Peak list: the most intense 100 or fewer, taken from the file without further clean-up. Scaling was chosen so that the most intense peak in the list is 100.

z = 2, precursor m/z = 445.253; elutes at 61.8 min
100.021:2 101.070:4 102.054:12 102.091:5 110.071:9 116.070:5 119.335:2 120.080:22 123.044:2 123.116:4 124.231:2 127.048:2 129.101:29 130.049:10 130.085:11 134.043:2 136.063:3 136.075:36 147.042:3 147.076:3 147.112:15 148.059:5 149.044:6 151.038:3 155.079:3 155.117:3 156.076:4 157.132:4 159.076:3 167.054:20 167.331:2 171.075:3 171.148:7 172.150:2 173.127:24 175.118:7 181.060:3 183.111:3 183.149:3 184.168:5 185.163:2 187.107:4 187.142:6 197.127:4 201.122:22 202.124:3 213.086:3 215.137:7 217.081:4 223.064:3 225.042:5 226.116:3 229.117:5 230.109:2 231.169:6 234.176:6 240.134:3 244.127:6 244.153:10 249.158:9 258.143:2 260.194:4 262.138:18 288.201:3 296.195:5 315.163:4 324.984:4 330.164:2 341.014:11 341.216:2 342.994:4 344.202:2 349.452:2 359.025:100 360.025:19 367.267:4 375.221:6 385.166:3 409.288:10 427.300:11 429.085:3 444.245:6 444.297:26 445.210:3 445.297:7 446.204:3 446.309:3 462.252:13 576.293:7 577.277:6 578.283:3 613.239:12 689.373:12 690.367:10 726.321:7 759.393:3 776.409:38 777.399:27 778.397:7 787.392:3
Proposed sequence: ISLNSIDK
Probability correct: 0.99
Calculated mass: 888.4916 Da
Backbone bonds with an ion: 7 of 7
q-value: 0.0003
Source protein: HPr family phosphocarrier protein (GXM18_20570, A0ABX6JC16)
Protein's organism: Blautia producta
Identified fragments:
y_1-18	129.101
y_1-17	130.085
y_1	147.112
a_2	173.127
b_2-18	183.111
b_2	201.122
b_2 isotope	202.124
y_2-18	244.127
y_2	262.138
b_3-18	296.195
internal SLN	315.163
y_3	375.221
y_4-18	444.245
y_4	462.252
y_5	576.293
y_6	689.373
y_7	776.409

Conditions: The sample was prepared from Blautia producta ATCC 27340 = DSM 2950. Protein digestion was performed with trypsin. Fragmentation technique: HCD.